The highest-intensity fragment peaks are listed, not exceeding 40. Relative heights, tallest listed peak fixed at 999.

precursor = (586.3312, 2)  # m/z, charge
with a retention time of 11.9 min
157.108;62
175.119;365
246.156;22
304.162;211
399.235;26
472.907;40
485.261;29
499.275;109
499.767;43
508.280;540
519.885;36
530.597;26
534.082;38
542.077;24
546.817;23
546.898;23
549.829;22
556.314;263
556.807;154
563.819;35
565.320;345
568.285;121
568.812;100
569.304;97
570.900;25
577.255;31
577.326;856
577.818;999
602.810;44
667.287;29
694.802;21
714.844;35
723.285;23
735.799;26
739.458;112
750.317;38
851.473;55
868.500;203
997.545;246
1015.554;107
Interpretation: RLEALREER
Estimated confidence: confident
Next best: none
Calculated monoisotopic mass: 1170.6469 Da; Precursor mass error: +0.8 ppm; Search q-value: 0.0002; Protein match: Uncharacterized protein (TGME49_230340, S8GB40); Residues: 477-485; Protein's organism: Toxoplasma gondii; Precursor neutral mass: 1170.648 Da; Stretches of unproven order: L2-E3, A4-R6
Explained peaks:
* 175.119 = y1
* 304.162 = y2
* 1015.554 = y8
* 508.280 = y8^2
* 399.235 = b3
* 739.458 = b6
* 868.500 = b7
* 997.545 = b8
* 499.275 = b8^2
* 157.108 = y1-H2O
* 499.767 = y8-NH3^2
* 851.473 = b7-NH3
* 577.326 = precursor-H2O^2
* 577.818 = precursor-NH3^2

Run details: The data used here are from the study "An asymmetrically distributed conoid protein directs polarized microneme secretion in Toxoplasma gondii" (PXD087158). The sample originates from Toxoplasma gondii ME49. The sample: extract: streptavidin enrichment of biotinylated proteins, in-gel tryptic digest. Digested with trypsin.